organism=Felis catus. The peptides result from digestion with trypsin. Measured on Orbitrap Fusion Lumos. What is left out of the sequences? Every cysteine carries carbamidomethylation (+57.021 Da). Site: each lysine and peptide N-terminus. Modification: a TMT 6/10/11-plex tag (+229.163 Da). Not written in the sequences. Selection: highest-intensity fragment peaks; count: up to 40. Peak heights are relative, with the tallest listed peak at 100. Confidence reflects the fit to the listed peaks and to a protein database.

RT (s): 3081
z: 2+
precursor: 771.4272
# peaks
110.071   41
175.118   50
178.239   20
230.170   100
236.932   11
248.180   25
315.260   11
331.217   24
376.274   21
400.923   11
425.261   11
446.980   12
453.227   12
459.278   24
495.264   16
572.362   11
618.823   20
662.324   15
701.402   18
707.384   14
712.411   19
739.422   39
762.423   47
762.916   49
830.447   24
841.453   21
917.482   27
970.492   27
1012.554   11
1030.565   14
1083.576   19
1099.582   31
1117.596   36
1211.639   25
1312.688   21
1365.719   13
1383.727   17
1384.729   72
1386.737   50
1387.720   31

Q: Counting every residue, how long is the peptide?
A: 11 amino acid residues.

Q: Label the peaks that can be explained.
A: 110.071 is Imm-H | 175.118 is y1+ | 230.170 is cleaved tag | 331.217 is b1+ | 425.261 is y3+ | 459.278 is b2+ | 495.264 is y4-NH3+ | 572.362 is b3+ | 618.823 is b9-H2O++ | 701.402 is b4+ | 712.411 is y6+ | 762.423 is parent-H2O++ | 762.916 is parent-NH3++ | 830.447 is b5+ | 841.453 is y7+ | 917.482 is b6+ | 970.492 is y8+ | 1012.554 is b7-H2O+ | 1030.565 is b7+ | 1083.576 is y9+ | 1099.582 is b8-H2O+ | 1117.596 is b8+ | 1211.639 is y10+

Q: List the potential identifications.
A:
1) TQLEESISHIR 99%

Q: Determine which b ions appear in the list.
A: b1, b2, b3, b4, b5, b6, b7 and b8.

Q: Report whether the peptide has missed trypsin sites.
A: No.

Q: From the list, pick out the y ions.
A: y1, y3, y6, y7, y8, y9 and y10.

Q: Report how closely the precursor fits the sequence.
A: Calc. m/z 771.4279, error -0.9 ppm.